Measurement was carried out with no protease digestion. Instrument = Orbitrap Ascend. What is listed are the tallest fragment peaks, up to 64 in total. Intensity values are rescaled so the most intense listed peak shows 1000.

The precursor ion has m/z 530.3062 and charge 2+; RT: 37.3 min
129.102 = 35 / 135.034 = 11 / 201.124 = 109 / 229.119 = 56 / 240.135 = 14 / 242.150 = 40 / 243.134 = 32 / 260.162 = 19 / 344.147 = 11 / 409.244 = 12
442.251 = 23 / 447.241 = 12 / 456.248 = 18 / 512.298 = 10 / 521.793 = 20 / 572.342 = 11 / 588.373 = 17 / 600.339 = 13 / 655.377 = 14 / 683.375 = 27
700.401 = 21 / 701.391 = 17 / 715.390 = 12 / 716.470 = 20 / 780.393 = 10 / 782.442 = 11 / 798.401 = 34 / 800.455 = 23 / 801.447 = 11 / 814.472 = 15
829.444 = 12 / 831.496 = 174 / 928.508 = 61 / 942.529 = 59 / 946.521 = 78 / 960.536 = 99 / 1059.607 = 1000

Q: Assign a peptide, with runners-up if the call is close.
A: VEDKKSIQL
Match confidence: 99%
Competing matches: nothing close

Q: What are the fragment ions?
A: 260.162: y2, 588.373: y5, 716.470: y6, 831.496: y7, 960.536: y8, 229.119: b2, 344.147: b3, 600.339: b5, 800.455: b7, 928.508: b8, 242.150: y2-H2O, 243.134: y2-NH3, 814.472: y7-NH3, 942.529: y8-H2O, 782.442: b7-H2O, 456.248: b8-NH3^2, 201.124: a2, 572.342: a5, 521.793: precursor-NH3^2, 1059.607: precursor

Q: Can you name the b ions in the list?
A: b2, b3, b5, b7 and b8.

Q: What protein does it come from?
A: cGMP-dependent 3',5'-cyclic phosphodiesterase (PDE2A, O00408), residues 300 to 308.

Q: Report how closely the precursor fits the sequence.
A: +0.6 ppm, based on a calculated m/z of 530.3059.

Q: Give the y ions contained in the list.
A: y2, y5, y6, y7 and y8.